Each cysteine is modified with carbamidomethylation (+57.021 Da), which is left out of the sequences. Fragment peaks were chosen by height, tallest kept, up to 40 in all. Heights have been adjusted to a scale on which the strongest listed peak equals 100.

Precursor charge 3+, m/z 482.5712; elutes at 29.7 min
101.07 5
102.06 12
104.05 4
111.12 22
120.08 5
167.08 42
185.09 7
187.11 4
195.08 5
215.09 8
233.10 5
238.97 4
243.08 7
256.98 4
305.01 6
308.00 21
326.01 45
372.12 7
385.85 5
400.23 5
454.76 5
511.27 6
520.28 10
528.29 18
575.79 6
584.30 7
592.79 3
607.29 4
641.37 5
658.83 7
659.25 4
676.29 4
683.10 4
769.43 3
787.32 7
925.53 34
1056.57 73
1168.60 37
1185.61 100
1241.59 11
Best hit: EMEMRQLQRGPA (99%)
Chemical formula: C58H100N20O19S2; Monoisotopic mass: 1444.6915 Da; Cleavages seen: 9 of 11; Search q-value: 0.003; Protein: Carboxypeptidase N catalytic chain (CPN1, P15169); Taxon: Homo sapiens; Precursor neutral mass: 1444.692 Da; Residues the ladder does not order: R9-G10, P11-A12
Assigned peaks:
1185.61	y10
1056.57	y9
1168.60	y10-NH3
925.53	y8
528.29	y5
102.06	a1
1241.59	b10-H2O
520.28	y9-NH3++
787.32	b6-H2O
658.83	y11++
584.30	y10-H2O++
372.12	b3-H2O
243.08	b2-H2O
511.27	y5-NH3
233.10	a2
101.07	Q immonium
641.37	y6
454.76	y8-NH3++
400.23	y4
659.25	b5-H2O
187.11	y2
104.05	M immonium
769.43	y7
592.79	b9-H2O++

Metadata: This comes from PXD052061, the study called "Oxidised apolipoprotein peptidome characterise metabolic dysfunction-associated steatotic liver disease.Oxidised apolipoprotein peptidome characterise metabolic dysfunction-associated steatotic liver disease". The sample analysed here came from Homo sapiens. No enzymatic digestion preceded the measurement of these peptides. Spectra from Q Exactive.